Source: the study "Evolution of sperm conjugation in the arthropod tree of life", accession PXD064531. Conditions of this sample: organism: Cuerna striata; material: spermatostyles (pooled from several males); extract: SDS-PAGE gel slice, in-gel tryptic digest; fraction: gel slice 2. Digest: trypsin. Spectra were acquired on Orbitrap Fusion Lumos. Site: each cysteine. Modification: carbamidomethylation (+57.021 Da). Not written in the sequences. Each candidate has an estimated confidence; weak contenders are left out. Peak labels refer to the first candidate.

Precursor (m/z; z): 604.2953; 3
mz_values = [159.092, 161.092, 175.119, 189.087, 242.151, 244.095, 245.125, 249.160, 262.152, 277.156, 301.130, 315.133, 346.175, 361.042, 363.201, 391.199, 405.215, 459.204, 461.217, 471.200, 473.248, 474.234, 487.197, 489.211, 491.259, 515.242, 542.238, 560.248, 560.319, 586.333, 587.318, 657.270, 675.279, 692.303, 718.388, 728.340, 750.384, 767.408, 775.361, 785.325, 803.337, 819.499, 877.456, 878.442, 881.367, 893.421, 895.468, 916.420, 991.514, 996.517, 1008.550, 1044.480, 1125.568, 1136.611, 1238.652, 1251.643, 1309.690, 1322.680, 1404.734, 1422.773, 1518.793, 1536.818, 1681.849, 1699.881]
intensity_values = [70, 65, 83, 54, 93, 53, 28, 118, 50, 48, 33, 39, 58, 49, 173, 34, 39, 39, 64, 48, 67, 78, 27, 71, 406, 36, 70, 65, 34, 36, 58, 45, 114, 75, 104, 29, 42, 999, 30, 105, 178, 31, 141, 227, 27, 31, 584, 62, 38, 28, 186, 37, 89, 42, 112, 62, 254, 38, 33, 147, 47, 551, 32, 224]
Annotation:
- 159.092: imm. W
- 161.092: a2
- 175.119: y1
- 189.087: b2
- 242.151: int(QL)
- 244.095: int(DQ)
- 245.125: y2-NH3
- 249.160: int(YL-CO)
- 262.152: y2
- 277.156: int(YL)
- 301.130: int(GGW)
- 315.133: int(ADQ)
- 346.175: y3-NH3
- 363.201: y3
- 405.215: int(LQY)
- 461.217: a5
- 471.200: b5-H2O
- 473.248: y4-H2O
- 474.234: y4-NH3
- 489.211: b5
- 491.259: y4
- 542.238: b6-H2O
- 560.248: b6
- 586.333: y5-H2O
- 587.318: y5-NH3
- 657.270: b7-H2O
- 675.279: b7
- 750.384: y6-NH3
- 767.408: y6
- 785.325: b8-H2O
- 803.337: b8
- 877.456: y7-H2O
- 878.442: y7-NH3
- 895.468: y7
- 916.420: b9
- 1008.550: y8
- 1044.480: b10
- 1136.611: y9
- 1251.643: y10
- 1322.680: y11
Proposed peptide: TSGGWADQLQYLQTSR [99%]
Mods: none | Precursor mass error: -0.3 ppm | Bond coverage: 11 of 15 | Order not fixed by the main ion series: T1-S2, G3-W5, Y11-L12